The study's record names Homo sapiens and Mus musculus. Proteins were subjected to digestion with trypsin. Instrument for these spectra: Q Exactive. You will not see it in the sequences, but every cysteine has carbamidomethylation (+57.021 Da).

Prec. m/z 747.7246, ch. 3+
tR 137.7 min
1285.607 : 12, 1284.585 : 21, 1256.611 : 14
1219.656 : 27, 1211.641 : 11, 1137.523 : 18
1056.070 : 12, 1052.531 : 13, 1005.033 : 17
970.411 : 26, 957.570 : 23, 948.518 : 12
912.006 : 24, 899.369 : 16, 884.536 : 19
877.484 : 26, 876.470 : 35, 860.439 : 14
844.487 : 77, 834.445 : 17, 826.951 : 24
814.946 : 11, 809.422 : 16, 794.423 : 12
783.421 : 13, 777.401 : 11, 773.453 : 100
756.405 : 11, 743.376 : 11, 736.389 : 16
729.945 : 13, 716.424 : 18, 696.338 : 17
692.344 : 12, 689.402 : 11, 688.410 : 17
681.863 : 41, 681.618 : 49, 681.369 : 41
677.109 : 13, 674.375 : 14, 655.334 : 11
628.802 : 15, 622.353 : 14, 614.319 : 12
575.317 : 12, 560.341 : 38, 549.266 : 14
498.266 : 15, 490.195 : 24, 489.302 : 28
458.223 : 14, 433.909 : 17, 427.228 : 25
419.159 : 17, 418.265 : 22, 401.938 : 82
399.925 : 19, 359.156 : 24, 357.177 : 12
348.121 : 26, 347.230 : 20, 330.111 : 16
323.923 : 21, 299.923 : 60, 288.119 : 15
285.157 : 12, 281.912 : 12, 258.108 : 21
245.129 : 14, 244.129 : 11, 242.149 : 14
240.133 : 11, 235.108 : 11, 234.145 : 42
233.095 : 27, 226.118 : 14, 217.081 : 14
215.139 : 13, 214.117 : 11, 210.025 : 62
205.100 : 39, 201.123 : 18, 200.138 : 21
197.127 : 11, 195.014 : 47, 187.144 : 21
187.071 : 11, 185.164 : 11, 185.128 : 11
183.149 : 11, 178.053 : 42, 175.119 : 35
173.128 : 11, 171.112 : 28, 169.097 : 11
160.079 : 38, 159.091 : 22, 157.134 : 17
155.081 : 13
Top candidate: MTDAAVSFAKDFLAGGVAAAISK
Estimated probability: 99%
Modifications: none | Calculated mass: 2240.1511 Da | Error: +0.4 ppm | Explained intensity: 35% | Bond coverage: 16 of 22 | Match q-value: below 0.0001 | Measured neutral mass: 2240.152 Da | Stretches of unproven order: M1-T2, S7-K10, G16-V17, S22-K23
Peak annotations: {"y4-NH3++": 201.123, "a2": 205.100, "internal GGV": 214.117, "b2": 233.095, "y2": 234.145, "internal AAV": 242.149, "internal DAA": 258.108, "internal AGGV": 285.157, "internal TDA": 288.119, "b3-H2O": 330.111, "y3": 347.230, "b3": 348.121, "internal DAAV": 357.177, "internal TDAA": 359.156, "y4": 418.265, "b4": 419.159, "y5": 489.302, "b5": 490.195, "y6": 560.341, "y8": 716.424, "y9": 773.453, "y17++": 826.951, "y10": 844.487, "y19++": 912.006, "y11": 957.570, "y21++": 1005.033, "b11": 1137.523, "y13": 1219.656, "b12": 1284.585}